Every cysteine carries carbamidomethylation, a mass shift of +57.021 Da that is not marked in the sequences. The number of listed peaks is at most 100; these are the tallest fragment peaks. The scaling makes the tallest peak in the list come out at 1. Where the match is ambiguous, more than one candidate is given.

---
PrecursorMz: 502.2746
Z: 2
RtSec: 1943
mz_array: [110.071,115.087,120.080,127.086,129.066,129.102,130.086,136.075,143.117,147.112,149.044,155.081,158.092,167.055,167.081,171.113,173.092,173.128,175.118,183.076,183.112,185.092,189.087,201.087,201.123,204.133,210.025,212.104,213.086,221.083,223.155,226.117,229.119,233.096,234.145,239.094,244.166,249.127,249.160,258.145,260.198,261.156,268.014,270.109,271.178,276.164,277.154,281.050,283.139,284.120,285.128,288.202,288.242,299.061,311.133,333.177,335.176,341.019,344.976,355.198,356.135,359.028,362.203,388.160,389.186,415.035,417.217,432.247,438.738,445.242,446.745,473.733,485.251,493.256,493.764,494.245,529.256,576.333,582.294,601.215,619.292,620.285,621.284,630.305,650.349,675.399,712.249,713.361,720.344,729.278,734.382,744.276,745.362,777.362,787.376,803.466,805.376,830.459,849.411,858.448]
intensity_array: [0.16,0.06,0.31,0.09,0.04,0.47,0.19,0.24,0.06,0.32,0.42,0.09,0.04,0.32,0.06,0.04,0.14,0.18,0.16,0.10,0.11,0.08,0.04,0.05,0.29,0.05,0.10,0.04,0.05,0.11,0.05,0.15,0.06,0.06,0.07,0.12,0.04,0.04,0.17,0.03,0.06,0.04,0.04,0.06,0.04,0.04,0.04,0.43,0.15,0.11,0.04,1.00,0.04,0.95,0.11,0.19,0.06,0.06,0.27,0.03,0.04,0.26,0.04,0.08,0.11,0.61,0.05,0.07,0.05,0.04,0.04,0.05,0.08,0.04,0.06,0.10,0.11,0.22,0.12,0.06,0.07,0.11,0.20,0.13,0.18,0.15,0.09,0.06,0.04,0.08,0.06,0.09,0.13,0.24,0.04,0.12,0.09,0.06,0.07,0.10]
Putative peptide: EAGAVTLQSK
Posterior probability: 90%
Matched intensity: 16% | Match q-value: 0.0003
Peak identities: {"y1-H2O": 129.102, "y1-NH3": 130.086, "y1": 147.112, "a2": 173.092, "b2-H2O": 183.076, "b2": 201.087, "y2": 234.145, "b4-H2O": 311.133, "y3": 362.203, "parent-NH3^2": 493.764, "b6": 529.256, "y5": 576.333, "y6": 675.399, "y8": 803.466}

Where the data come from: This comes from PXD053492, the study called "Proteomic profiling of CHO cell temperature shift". The origin of the sample is Cricetulus griseus. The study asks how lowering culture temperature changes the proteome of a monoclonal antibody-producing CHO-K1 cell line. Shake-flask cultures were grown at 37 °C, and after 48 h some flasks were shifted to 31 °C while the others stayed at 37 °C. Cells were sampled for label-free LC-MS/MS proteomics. Sample details: strain: CHO-K1 (monoclonal antibody producing); material: cells; medium: SFM-II; treatment: temperature shift to 31 °C. The peptides come from proteins digested with trypsin. Mass spectrometer: Orbitrap Eclipse. Fragmentation method: HCD.